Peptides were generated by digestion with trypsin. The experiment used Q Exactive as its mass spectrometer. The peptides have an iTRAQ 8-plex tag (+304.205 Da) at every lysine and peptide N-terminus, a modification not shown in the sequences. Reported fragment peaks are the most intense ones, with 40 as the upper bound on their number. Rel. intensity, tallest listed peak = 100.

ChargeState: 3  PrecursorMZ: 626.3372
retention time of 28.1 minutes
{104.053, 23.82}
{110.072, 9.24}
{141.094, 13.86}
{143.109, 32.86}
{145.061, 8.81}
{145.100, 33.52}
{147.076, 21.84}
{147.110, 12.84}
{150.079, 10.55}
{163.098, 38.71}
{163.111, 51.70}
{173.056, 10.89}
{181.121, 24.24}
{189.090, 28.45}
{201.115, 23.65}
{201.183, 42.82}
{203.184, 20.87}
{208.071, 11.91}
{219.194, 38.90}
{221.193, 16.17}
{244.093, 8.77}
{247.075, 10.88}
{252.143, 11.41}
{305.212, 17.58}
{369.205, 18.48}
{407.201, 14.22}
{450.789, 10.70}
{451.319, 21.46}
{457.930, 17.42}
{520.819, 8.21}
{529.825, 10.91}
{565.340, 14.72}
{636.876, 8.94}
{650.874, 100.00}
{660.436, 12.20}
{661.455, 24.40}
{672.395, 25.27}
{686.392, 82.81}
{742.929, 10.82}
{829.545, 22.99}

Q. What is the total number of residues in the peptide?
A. Peptide length = 13 residues.

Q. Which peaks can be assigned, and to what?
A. {"147.08": "y2 +GA", "450.79": "b2^2 +YK", "529.83": "b4^2 +GT", "565.34": "b5^2 +A", "650.87": "b7^2 +GN", "686.39": "b8^2 +A", "742.93": "b9^2 +L", "244.09": "y3-18", "520.82": "b4-18^2", "104.05": "M immonium", "305.21": "cleaved tag"}

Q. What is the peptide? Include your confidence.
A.
- YKGTAGNALMDGA, confident

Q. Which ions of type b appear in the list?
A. b2, b4, b5, b7, b8 and b9.

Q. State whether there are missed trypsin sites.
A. The missed-cleavage count is 1, with no cut after K2.

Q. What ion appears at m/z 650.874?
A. That's b7^2 at m/z 650.874, in other words the first 7 residues (YKGTAGN), charge 2+.